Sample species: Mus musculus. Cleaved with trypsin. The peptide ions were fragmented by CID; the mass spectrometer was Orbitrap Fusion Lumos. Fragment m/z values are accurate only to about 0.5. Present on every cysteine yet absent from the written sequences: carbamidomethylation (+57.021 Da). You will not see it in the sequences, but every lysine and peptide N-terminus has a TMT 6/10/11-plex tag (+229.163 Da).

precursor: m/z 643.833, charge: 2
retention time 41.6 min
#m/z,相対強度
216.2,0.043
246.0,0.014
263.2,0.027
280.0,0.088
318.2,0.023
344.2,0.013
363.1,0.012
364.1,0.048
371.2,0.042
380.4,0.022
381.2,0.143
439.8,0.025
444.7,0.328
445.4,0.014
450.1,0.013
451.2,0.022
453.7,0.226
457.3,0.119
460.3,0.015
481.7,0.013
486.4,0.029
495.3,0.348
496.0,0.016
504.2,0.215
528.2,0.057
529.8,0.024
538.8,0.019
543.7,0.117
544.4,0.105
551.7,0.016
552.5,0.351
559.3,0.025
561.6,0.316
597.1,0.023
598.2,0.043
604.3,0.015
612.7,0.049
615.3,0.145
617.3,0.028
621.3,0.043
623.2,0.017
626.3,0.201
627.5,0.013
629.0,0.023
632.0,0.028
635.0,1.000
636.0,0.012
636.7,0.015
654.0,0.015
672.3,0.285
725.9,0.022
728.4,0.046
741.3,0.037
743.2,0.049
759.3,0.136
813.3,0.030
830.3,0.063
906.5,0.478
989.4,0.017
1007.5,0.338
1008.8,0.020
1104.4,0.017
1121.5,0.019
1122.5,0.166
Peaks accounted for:
y2 +NF	280.0
y3 +T	381.2
y4 +F	528.2
y5 +S	615.3
y6 +Q	743.2
y7 +S	830.3
b2 +NI	457.3
b3 +S	544.4
b4 +Q	672.3
b5 +S	759.3
b6 +F	906.5
b7 +T	1007.5
y2-NH3	263.2
y3-NH3	364.1
y5-NH3	598.2
y7-NH3	813.3
b5-H2O	741.3
parent-H2O^2	635.0
First choice: NISQSFTNF (confidence 0.99)
Molecular formula: C55[13C]4H88N13[15N]O18; Backbone bonds with an ion: 6 of 8; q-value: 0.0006; Organism: Mus musculus; Specificity: one end was not made by the enzyme